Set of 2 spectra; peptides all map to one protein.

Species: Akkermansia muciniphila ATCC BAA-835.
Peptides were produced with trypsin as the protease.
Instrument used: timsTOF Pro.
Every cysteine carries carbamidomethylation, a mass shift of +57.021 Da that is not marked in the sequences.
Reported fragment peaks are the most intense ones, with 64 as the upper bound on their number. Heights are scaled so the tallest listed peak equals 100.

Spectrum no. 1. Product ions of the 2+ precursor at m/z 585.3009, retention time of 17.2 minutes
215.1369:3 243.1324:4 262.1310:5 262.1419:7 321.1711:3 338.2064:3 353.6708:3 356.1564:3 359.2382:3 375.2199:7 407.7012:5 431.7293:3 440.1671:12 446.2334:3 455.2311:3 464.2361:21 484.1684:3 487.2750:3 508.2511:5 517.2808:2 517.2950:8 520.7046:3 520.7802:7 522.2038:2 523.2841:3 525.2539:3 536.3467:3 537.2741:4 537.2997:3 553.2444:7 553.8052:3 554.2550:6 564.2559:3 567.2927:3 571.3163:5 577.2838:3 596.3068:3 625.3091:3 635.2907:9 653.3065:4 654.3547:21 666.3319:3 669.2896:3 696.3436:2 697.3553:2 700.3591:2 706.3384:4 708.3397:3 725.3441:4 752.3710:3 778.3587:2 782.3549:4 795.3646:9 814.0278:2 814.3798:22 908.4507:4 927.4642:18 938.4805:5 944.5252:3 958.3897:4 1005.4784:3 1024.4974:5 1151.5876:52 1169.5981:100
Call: EILCHAAIDK
Confidence in the match: secure, 99%
Labelled peaks: 215.1369 (a2) | 243.1324 (b2) | 262.1419 (y2) | 338.2064 (b3-H2O) | 353.6708 (b6-H2O^2) | 375.2199 (y3) | 407.7012 (y7^2) | 440.1671 (CHAA internal) | 455.2311 (y8-H2O^2) | 464.2361 (y8^2) | 517.2950 (y5) | 520.7802 (y9^2) | 625.3091 (a5) | 635.2907 (b5-H2O) | 653.3065 (b5) | 654.3547 (y6) | 706.3384 (b6-H2O) | 795.3646 (b7) | 814.3798 (y7) | 908.4507 (b8) | 927.4642 (y8) | 1005.4784 (b9-H2O) | 1169.5981 (parent)

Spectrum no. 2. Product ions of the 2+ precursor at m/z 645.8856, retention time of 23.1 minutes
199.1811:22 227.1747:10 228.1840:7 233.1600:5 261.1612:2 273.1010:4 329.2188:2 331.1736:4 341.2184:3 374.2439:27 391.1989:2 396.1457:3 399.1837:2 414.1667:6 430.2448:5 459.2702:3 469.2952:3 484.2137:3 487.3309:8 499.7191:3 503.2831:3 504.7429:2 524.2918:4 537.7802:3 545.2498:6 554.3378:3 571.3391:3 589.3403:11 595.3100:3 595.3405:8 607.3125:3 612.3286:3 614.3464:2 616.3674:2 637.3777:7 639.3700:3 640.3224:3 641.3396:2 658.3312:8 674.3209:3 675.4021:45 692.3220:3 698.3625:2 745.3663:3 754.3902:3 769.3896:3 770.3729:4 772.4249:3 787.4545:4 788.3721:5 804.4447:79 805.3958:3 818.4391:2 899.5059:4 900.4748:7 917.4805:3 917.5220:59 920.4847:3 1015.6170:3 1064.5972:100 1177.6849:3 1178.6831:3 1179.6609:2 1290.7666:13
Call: ILFLESNTLLK
Confidence in the match: secure, 99%
Labelled peaks: 199.1811 (a2) | 227.1747 (b2) | 261.1612 (LF internal) | 374.2439 (b3) | 459.2702 (y8^2) | 487.3309 (b4) | 503.2831 (LFLE internal) | 524.2918 (y9-NH3^2) | 571.3391 (y5-NH3) | 589.3403 (y10^2) | 616.3674 (b5) | 637.3777 (parent-NH3^2) | 675.4021 (y6) | 804.4447 (y7) | 899.5059 (y8-H2O) | 900.4748 (b8-H2O) | 917.5220 (y8) | 1064.5972 (y9) | 1177.6849 (y10) | 1178.6831 (y10+i) | 1290.7666 (parent)

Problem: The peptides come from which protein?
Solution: Transcriptional regulator, MarR family with acetyltransferase activity (Amuc_0834, B2UQD2).

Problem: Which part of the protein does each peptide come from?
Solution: EILCHAAIDK (257-266), ILFLESNTLLK (274-284).

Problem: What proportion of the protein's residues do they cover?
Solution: Covered residues: 21/318 (7%).